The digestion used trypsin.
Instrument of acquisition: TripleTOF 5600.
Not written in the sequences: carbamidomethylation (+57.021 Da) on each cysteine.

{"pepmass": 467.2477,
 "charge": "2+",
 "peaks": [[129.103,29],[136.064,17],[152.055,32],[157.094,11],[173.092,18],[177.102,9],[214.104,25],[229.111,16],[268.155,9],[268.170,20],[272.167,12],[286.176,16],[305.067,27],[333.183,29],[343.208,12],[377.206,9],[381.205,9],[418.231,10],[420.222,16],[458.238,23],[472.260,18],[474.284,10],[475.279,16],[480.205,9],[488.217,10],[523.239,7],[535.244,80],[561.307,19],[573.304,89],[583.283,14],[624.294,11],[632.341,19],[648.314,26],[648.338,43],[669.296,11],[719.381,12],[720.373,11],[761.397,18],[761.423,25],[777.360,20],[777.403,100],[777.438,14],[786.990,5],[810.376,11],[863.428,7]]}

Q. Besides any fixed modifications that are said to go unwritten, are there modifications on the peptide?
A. No, none to report.

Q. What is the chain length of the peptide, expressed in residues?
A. A total of 9 residues.

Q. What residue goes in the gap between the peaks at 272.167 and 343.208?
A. Gap: 71.041 | Match: alanine (A) | Residue mass: 71.037

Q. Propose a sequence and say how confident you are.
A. GVGFTEAPR 99%

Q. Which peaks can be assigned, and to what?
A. 272.167 = y2; 343.208 = y3; 472.260 = y4; 573.304 = y5; 720.373 = y6; 777.403 = y7; 157.094 = b2; 129.103 = a2; 458.238 = p-H2O^2

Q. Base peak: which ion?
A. Peak at m/z 777.403, assigned y7: the last 7 residues (GFTEAPR), charge 1+.